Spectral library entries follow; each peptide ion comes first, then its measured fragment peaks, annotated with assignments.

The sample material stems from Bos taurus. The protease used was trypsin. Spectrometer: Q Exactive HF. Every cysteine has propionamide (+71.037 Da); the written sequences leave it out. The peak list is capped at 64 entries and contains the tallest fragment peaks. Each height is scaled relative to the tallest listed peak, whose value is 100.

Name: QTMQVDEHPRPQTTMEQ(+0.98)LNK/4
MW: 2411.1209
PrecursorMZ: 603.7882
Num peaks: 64
184.108 5
185.092 20
200.139 6 internal QV-28
205.101 5
212.102 7 b2-18
213.087 9 b2-17
221.103 5
226.119 18 internal PQ
228.134 6 internal QV
244.129 8 y2-17
249.098 11 internal EH-18
254.161 6 internal PR
260.107 16 internal MQ
261.156 19 y2
267.109 14 internal EH
300.101 6
326.115 11
344.126 9 b3-17
361.151 10 b3
374.239 7 y3
382.136 5 internal DEH
471.204 5 b4-18
472.190 7 b4-17
503.283 9 y4
527.603 10 y13^3+
564.611 7
565.273 8
570.281 6
570.615 16 y14^3+
594.788 10
595.032 8
599.288 25 parent-18^4+
599.535 44 parent-17^4+
599.786 32 parent-17^4+ iso1
608.957 13 y15^3+
631.287 7
632.319 6 y5
641.649 10
641.980 26 y16^3+
678.663 33
678.994 60
684.664 7 y17^3+
685.007 9
685.296 18 b6-18
713.859 9 y12-17^2+
716.672 15
721.875 30
722.368 100 y12^2+
728.348 13 y18^3+
763.363 8 y6
766.846 5
790.898 18 y13^2+
814.338 9 b7-18
831.365 8
855.418 9 y14^2+
862.426 10
912.434 8
912.930 18 y15^2+
946.924 7 b16-17^2+
961.964 6
962.471 15 y16^2+
995.426 5
1010.952 9 b17-18^2+
1070.502 7
Posterior probability: 0.95

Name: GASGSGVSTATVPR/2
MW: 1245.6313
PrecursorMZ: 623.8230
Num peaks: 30
86.097 13
98.444 10
101.071 14 a2
109.359 12
129.066 20 b2
145.061 12 internal SG
192.336 11
234.144 13
272.172 42 y2
284.123 24
303.568 16
355.196 11
383.190 11
454.228 13
472.285 15 y4
473.548 13
480.230 14
488.256 12
497.273 12
499.246 11
521.134 11
525.267 44
543.324 22 y5
614.809 12 parent-18^2+
644.369 25 y6
731.403 100 y7
789.404 12
830.466 18 y8
887.491 39 y9
974.524 18 y10
Posterior probability: 0.99